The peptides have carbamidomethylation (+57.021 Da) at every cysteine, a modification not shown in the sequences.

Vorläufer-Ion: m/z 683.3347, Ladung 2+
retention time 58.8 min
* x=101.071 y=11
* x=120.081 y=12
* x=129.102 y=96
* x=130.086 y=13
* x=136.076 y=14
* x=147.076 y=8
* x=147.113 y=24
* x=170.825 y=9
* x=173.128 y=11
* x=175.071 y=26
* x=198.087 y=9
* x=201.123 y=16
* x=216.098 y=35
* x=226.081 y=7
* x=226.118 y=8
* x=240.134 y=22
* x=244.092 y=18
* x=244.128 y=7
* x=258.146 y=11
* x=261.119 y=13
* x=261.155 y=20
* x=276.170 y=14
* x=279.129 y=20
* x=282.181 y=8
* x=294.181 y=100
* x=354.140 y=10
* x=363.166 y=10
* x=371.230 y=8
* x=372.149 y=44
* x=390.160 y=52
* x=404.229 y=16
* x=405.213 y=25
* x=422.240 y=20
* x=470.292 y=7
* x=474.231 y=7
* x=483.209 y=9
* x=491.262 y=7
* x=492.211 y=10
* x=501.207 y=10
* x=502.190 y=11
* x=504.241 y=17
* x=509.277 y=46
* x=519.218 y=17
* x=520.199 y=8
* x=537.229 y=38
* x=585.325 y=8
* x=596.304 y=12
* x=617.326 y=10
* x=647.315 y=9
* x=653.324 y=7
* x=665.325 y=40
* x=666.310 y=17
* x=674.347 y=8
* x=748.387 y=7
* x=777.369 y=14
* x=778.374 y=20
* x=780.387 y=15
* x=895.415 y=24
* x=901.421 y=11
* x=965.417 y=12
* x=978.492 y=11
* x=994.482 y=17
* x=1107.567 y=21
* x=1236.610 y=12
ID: LSVTPEWQM[Oxidation]MK
ID confidence: 50%
Close rivals: LSVTPEWQMM[Oxidation]K - 40%
These differ only in where the modification sits.
Taxon: Segatella baroniae | Measured neutral mass: 1364.655 Da
Assignments under the best match: 129.102 [y1-H2O], 147.113 [y1], 201.123 [b2], 130.086 [y1-NH3], 965.417 [y7], 901.421 [y7-CH4SO], 101.071 [immonium Q], 173.128 [a2], 483.209 [y7^2], 282.181 [b3-H2O]

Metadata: The sample was obtained from Segatella baroniae B14. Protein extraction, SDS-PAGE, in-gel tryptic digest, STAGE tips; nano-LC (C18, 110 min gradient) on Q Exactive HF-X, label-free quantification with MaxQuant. Experimental condition: strain: B14; material: cells; medium: M2-B. Proteolytic enzyme: trypsin. The experiment used HCD for fragmentation.